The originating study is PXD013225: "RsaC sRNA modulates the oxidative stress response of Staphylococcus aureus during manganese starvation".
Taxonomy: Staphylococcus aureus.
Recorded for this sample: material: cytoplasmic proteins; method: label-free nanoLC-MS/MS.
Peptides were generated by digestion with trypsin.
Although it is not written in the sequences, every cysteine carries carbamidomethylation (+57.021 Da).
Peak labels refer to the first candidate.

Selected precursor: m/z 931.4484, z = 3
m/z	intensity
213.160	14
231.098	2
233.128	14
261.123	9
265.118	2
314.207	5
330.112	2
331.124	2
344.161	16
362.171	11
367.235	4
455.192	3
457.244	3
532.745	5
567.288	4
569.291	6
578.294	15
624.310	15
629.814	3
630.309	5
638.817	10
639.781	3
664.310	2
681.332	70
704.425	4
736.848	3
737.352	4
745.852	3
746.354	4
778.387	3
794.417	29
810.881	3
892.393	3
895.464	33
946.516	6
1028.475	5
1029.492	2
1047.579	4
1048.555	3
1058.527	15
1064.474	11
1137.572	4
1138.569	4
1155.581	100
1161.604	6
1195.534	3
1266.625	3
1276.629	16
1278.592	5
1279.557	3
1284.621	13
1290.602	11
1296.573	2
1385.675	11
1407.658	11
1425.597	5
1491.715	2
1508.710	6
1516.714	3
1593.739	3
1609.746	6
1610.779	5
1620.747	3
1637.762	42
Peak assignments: 1155.58 is y11; 681.33 is y7; 1637.76 is b14; 895.46 is y9; 794.42 is y8; 1276.63 is b11; 344.16 is int(PYT-H2O); 578.29 is y11++; 624.31 is y6; 1058.53 is y10; 213.16 is b2; 233.13 is int(PY-CO); 1284.62 is y12; 1385.68 is y13; 1290.60 is y23++; 1407.66 is b12; 362.17 is int(PYT); 638.82 is b11++; 261.12 is int(PY); 1161.60 is b10; 1508.71 is b13; 946.52 is b8; 569.29 is y11-H2O++; 314.21 is b3; 630.31 is b11-NH3++; 567.29 is y5; 1138.57 is y11-H2O M+1; 367.24 is b4-H2O; 1137.57 is y11-H2O; 746.35 is b13-NH3++; 1620.75 is b14-NH3; 629.81 is b11-H2O++; 1516.71 is y14; 745.85 is b13-H2O++; 1266.63 is y12-H2O; 231.10 is int(TE); 265.12 is int(YT); 331.12 is int(TND); 664.31 is y7-NH3
Call: LVTAYRNQTNDMTEPYTIGGGTYAR (very strong, 99%)
Chemical formula: C120H186N34O41S
Calculated mass: 2791.3235 Da
Error: -0.1 ppm
Bond coverage: 14 of 24
Protein: Putative dipeptidase SAV1751 (SAV1751, Q7A2R1)
Observed mass: 2791.323 Da
Order taken from the database: L1-V2, A4-Q8, T9-N10, G21-R25